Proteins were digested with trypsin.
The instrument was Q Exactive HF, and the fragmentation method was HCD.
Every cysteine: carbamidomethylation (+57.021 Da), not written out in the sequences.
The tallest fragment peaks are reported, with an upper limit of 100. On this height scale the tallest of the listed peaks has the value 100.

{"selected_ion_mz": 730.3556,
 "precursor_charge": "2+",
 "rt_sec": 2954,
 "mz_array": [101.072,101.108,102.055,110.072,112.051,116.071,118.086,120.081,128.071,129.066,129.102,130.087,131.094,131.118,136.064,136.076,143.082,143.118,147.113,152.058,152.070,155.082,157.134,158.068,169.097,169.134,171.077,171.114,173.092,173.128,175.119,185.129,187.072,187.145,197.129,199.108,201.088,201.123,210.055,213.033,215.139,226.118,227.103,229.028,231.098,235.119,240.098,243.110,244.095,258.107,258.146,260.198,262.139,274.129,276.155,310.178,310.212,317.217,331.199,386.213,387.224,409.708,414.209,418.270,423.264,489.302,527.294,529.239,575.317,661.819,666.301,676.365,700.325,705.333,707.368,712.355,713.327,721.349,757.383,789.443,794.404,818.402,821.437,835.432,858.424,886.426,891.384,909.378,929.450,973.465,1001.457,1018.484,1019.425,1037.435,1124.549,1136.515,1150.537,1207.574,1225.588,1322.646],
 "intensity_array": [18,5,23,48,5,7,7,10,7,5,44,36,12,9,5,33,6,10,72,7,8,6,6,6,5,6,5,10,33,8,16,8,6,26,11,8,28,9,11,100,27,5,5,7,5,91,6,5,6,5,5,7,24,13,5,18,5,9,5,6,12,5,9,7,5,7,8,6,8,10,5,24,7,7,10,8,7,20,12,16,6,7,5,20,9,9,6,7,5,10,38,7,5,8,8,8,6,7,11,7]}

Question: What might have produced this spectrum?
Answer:
1. HPTGCINEQLYK | 0.99

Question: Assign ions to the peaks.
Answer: 235.119 is b(2), 147.113 is y(1), 110.072 is imm H, 129.102 is y(1)-18, 130.087 is y(1)-17, 136.076 is imm Y, 102.055 is imm E, 721.349 is p-18^2, 101.072 is imm Q, 310.178 is y(2), 1225.588 is y(10), 661.819 is y(11)^2, 1124.549 is y(9), 1037.435 is b(9), 1322.646 is y(11), 909.378 is b(8), 1207.574 is y(10)-18, 1150.537 is b(10), 891.384 is b(8)-18, 794.404 is y(6), 666.301 is b(6), 423.264 is y(3), 1019.425 is b(9)-18, 101.108 is imm K

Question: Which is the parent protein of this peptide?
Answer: Alpha-galactosidase (gana-1, Q21801, Caenorhabditis elegans), residues 43 to 54.

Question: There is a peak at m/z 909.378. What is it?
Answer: You are looking at b(8) at m/z 909.378, which corresponds to the first 8 residues (HPTGCINE), charge 1+.

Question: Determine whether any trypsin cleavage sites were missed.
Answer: None.

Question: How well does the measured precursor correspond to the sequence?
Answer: The theoretical value, m/z 730.3536, yields a relative error of +2.8 ppm.